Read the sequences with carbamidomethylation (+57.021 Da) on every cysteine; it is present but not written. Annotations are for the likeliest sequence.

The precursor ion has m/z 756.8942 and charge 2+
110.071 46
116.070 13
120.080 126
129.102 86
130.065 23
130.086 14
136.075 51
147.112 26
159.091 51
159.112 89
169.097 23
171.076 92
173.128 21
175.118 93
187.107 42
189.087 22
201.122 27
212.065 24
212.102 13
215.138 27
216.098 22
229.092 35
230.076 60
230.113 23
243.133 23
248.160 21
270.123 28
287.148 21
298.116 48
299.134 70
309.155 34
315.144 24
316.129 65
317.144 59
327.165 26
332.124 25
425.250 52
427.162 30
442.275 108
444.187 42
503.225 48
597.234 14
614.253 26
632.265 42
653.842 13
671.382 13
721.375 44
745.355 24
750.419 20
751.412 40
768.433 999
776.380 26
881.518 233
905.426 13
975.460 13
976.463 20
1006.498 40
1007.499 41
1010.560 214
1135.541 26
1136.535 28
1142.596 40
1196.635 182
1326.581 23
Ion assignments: 175.118 (y1), 442.275 (y4), 671.382 (y6), 768.433 (y7), 881.518 (y8), 1010.560 (y9), 1196.635 (y10), 189.087 (b2), 317.144 (b3), 503.225 (b4), 632.265 (b5), 745.355 (b6), 425.250 (y4-NH3), 750.419 (y7-H2O), 751.412 (y7-NH3), 653.842 (y11-H2O++), 171.076 (b2-H2O), 299.134 (b3-H2O), 614.253 (b5-H2O), 169.097 (internal PA), 212.102 (internal TQ-H2O), 215.138 (internal EI-CO), 230.113 (internal TQ), 243.133 (internal EI), 287.148 (internal QW-CO), 298.116 (internal WE-H2O), 309.155 (internal PTQ-H2O), 315.144 (internal QW), 316.129 (internal WE), 327.165 (internal PTQ), 444.187 (internal QWE), 159.091 (imm(W))
Proposed peptide: STQWEIPTQPAVR - 99%
Molecular formula: C67H105N19O21; Error: +0.4 ppm; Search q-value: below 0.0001; Protein: E3 ubiquitin-protein ligase (MEDL_45704, A0A8S3TH29); Residues: 271-283; Species: Mytilus edulis

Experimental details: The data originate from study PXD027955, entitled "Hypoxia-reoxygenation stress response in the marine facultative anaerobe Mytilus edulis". The sample is from Mytilus edulis. The protease used was trypsin. Acquisition was done on Q Exactive.